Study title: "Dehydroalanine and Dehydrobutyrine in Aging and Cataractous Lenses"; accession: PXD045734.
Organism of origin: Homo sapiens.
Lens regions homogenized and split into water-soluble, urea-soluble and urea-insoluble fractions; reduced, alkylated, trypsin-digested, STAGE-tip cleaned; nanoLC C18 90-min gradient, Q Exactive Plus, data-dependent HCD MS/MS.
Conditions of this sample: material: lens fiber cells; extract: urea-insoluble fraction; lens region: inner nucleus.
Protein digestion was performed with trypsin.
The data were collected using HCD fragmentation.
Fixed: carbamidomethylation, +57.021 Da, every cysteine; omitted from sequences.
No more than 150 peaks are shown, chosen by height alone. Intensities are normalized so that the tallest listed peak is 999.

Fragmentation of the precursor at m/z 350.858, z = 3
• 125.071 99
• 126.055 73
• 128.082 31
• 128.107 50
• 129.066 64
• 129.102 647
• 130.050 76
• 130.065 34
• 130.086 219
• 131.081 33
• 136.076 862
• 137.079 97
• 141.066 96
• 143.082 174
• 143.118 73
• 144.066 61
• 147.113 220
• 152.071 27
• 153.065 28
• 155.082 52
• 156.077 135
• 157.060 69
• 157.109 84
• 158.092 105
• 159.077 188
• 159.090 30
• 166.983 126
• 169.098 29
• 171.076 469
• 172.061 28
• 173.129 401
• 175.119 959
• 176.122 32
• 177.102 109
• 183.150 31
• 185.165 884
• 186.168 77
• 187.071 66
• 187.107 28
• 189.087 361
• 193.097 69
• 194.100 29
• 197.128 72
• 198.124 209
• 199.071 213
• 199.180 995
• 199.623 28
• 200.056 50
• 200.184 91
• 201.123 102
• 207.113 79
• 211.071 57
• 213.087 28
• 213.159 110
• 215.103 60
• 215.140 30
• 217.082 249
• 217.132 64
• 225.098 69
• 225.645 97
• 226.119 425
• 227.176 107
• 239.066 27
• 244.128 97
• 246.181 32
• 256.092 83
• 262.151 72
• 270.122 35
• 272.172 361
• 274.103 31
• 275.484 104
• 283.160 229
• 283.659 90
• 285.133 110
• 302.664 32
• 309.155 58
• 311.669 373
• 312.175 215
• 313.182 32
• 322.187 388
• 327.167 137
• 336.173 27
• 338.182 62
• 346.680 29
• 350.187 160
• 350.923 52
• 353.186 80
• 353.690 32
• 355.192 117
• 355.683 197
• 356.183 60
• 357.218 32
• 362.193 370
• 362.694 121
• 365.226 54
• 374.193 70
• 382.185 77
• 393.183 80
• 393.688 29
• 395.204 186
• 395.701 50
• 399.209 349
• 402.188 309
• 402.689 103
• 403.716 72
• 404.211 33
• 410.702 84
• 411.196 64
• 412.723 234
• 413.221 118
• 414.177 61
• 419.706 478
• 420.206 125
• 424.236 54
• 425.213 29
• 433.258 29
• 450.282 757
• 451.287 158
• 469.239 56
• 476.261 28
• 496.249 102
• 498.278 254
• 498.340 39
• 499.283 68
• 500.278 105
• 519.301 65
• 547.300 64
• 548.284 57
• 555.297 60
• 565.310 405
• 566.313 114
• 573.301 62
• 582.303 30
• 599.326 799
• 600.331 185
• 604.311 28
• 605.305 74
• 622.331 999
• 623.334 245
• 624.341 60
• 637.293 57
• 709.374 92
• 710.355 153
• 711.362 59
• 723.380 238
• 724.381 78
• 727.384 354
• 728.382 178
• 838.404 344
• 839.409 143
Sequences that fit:
1) LVDTGDKFR (confidence 99%)
Mods: none; Elemental formula: C46H75N13O15; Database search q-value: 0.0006; Source protein: Spectrin beta chain, non-erythrocytic 1 (SPTBN1, Q01082); Protein positions: 1907-1915; Measured neutral mass: 1049.552 Da
Peak annotations:
622.331 y5
175.119 y1
185.165 a2
450.282 y3
419.706 y7++
565.310 y4
322.187 y2
311.669 y5++
362.193 y6++
838.404 y7
623.334 y5 iso1
723.380 y6
283.160 y4++
451.287 y3 iso1
839.409 y7 iso1
420.206 y7++ iso1
362.694 y6++ iso1
566.313 y4 iso1
213.159 b2
158.092 y1-NH3
225.645 y3++
283.659 y4++ iso1
157.109 y1-H2O
410.702 y7-H2O++
256.092 int(DTG-H2O)
353.186 y6-H2O++
724.381 y6 iso1
186.168 a2 iso1
605.305 y5-NH3
547.300 y4-H2O
217.132 y3-NH3++
411.196 y7-NH3++
624.341 y5 iso2
548.284 y4-NH3
469.239 y8++
353.690 y6-H2O++ iso1
176.122 y1 iso1
302.664 y5-H2O++
274.103 int(DTG)
433.258 y3-NH3